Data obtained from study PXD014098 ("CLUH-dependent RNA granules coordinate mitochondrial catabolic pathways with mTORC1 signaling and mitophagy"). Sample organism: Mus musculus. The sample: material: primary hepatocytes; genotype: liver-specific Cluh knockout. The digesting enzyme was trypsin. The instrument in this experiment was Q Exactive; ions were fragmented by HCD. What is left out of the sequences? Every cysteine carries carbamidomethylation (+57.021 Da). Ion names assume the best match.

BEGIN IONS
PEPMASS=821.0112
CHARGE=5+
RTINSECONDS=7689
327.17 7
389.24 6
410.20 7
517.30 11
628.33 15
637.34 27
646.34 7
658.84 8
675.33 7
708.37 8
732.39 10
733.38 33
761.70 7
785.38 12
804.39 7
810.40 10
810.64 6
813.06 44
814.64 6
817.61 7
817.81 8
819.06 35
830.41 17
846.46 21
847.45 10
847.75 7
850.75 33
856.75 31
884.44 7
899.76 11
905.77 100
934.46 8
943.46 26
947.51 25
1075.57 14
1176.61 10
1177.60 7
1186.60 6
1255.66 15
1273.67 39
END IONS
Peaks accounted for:
- y3, 389.24
- y5, 517.30
- y6, 646.34
- y7, 733.38
- y8, 846.46
- y9, 947.51
- y10, 1075.57
- y11, 1176.61
- y12, 1273.67
- y12²⁺, 637.34
- b12²⁺, 658.84
- b13²⁺, 708.37
- b15²⁺, 830.41
- b22³⁺, 761.70
- b23³⁺, 785.38
- b24³⁺, 819.06
- b25³⁺, 856.75
- b26³⁺, 905.77
- b27³⁺, 943.46
- y6-H2O, 628.33
- y12-H2O, 1255.66
- precursor-NH3⁵⁺, 817.61
- int PTQ, 327.17
- precursor-NH3⁵⁺ isotope, 817.81
Peptide matches:
- EGRVISHAISEHVEDAGVHSGDATLM(+15.99)LPTQTISQ(+0.98)GAIEK 0.80
- EGRVISHAISEHVEDAGVH(+15.99)SGDATLMLPTQTISQ(+0.98)GAIEK 0.10
The fragments leave the site open.
Taxon: Mus musculus
Observed mass: 4100.020 Da